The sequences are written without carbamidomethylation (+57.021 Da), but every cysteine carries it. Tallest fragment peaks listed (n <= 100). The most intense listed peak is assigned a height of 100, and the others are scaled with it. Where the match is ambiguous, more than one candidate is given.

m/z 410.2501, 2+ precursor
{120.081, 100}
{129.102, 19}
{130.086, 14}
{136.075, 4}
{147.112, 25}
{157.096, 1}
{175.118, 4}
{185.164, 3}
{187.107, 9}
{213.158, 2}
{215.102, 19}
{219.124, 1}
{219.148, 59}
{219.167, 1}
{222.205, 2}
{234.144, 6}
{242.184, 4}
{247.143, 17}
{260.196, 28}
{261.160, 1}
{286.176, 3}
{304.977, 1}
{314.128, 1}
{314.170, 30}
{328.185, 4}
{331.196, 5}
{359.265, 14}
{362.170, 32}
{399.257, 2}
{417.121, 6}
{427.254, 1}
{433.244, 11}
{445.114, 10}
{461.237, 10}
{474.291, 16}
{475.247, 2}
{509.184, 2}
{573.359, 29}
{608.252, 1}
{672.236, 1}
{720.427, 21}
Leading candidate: VFVDVLK (confidence 0.99)
Modified residues: none | Calculated mass: 818.4902 Da | Backbone bonds with an ion: 6 of 6 | Protein match: FYVE, RhoGEF and PH domain-containing protein 6 (Fgd6, Q69ZL1) | Location: 855-861 | Taxon: Mus musculus | Measured neutral mass: 818.486 Da
Fragment matches: 120.081 is immonium F, 129.102 is y1-H2O, 130.086 is y1-NH3, 147.112 is y1, 185.164 is int. VL-CO, 187.107 is int. VD-CO, 213.158 is int. VL, 215.102 is int. VD, 219.148 is a2, 242.184 is y2-H2O, 247.143 is b2, 260.196 is y2, 314.170 is int. VDV, 328.185 is int. DVL, 359.265 is y3, 362.170 is int. FVD, 427.254 is int. VDVL, 433.244 is a4, 461.237 is b4, 474.291 is y4, 573.359 is y5, 720.427 is y6

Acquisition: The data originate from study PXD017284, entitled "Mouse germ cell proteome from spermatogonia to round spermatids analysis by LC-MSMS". The biological material was derived from Mus musculus. Sample conditions: material: male germ cells; fraction: fraction 4. Protein digestion was performed with trypsin. The spectra come from Q Exactive HF, and fragmentation was by HCD.